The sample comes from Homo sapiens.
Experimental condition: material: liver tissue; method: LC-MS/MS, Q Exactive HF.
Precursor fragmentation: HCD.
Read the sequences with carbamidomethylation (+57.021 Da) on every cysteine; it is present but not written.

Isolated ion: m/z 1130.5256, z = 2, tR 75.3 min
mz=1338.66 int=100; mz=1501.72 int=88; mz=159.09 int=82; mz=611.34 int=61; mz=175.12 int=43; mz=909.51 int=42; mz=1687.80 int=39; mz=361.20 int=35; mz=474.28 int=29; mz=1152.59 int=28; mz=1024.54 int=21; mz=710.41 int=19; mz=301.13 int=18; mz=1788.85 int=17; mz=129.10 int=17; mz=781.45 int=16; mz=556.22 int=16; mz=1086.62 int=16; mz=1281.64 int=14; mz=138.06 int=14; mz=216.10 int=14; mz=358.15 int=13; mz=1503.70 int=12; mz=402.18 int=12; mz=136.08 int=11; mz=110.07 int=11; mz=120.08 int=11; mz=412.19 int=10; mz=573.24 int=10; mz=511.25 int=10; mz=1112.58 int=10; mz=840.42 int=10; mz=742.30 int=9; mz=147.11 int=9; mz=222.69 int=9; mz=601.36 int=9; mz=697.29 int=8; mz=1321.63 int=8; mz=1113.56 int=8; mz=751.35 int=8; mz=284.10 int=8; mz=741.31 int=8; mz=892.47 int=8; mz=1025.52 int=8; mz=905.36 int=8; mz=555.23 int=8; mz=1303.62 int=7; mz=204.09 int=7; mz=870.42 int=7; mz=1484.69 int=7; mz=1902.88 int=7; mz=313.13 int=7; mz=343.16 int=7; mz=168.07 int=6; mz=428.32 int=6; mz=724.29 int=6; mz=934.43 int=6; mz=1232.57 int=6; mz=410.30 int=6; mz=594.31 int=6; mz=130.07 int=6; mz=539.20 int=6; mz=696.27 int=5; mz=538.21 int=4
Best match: GNWNTWYGEQDQAVHLWR, 99%
Modified residues: none
Monoisotopic mass: 2259.0246 Da
Precursor mass error: +5.3 ppm
Source protein: Protein NipSnap homolog 1 (NIPSNAP1, Q9BPW8)
Taxon: Homo sapiens
Measured neutral mass: 2259.037 Da
Peak assignments:
| m/z | ion |
|---|---|
| 175.12 | y1 |
| 361.20 | y2 |
| 474.28 | y3 |
| 611.34 | y4 |
| 710.41 | y5 |
| 781.45 | y6 |
| 909.51 | y7 |
| 1024.54 | y8 |
| 1152.59 | y9 |
| 1281.64 | y10 |
| 1338.66 | y11 |
| 1501.72 | y12 |
| 751.35 | y12^2 |
| 1687.80 | y13 |
| 1788.85 | y14 |
| 1902.88 | y15 |
| 358.15 | b3 |
| 573.24 | b5 |
| 594.31 | y4-17 |
| 892.47 | y7-17 |
| 1321.63 | y11-17 |
| 1484.69 | y12-17 |
| 555.23 | b5-18 |
| 556.22 | b5-17 |
| 741.31 | b6-18 |
| 742.30 | b6-17 |
| 905.36 | b7-17 |
| 216.10 | internal NT |
| 301.13 | internal NW |
| 402.18 | internal WNT |
| 110.07 | Imm-H |
| 136.08 | Imm-Y |
| 159.09 | Imm-W |